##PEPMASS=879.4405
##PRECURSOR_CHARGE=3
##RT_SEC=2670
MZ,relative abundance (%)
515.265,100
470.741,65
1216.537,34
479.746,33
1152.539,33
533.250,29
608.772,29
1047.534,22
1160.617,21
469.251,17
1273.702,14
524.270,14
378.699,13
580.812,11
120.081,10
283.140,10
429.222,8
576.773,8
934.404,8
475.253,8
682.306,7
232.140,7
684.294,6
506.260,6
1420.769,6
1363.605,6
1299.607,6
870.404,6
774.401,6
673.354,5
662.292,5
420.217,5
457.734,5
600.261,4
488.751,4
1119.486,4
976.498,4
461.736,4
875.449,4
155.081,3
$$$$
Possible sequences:
1. (tmt)-MNPTTTTALLFPGQGSQEPGM(ox)GR - 0.99
Modified residues: a TMT 6/10/11-plex tag on the N-terminus and oxidation on M21; Molecular formula: C109[13C]4H183N30[15N]O37S2; Calculated mass: 2635.2937 Da; Mass error: +2.3 ppm; Cleavages seen: 14 of 22; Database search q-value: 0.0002
Matched peaks: y_12 = 1216.54; y_12-CH4SO = 1152.54; y_5 = 533.25; y_12++ = 608.77; b_8 = 1047.53; b_9 = 1160.62; y_5-CH4SO = 469.25; b_10 = 1273.70; immonium F = 120.08; int PGQ = 283.14; y_12-CH4SO++ = 576.77; y_9 = 934.40; b_2 = 475.25; y_13++ = 682.31; y_2 = 232.14; b_11 = 1420.77; y_13 = 1363.61; y_13-CH4SO = 1299.61; y_9-CH4SO = 870.40; b_5 = 774.40; b_4 = 673.35; y_6 = 662.29; y_12-NH3++ = 600.26; y_11 = 1119.49; b_7 = 976.50; b_6 = 875.45

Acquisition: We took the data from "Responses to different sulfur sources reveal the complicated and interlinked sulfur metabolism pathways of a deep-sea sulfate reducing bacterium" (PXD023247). Species: Oceanidesulfovibrio marinus. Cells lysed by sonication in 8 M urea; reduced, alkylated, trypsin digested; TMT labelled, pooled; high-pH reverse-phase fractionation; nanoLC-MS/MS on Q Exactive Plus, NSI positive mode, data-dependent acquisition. The sample: run type: fraction series; strain: CS1; material: cells. Proteolytic enzyme: trypsin. Spectra were recorded on Q Exactive Plus using HCD fragmentation.